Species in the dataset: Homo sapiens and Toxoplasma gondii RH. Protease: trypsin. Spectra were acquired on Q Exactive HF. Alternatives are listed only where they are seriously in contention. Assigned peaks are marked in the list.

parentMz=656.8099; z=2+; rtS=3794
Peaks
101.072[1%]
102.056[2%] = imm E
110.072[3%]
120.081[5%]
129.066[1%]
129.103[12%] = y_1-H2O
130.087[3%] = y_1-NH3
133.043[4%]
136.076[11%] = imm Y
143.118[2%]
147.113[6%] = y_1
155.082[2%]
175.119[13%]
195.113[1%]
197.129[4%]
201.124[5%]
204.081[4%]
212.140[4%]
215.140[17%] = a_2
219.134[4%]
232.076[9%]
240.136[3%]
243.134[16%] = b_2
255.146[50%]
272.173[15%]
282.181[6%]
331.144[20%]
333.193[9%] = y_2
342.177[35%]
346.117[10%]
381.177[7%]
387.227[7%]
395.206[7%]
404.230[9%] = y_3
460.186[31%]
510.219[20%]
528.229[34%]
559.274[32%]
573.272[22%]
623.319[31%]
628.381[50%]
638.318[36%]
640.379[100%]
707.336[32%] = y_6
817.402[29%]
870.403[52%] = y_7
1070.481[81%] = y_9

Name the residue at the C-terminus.
Lysine, K.

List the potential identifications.
IEAEYSTDAWK, almost certain, 99%

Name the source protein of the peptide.
Cytoadherence-linked asexual protein (BN1205_013470, B6KQU6, Toxoplasma gondii), residues 1157 to 1167.

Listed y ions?
y1, y2, y3, y6, y7 and y9.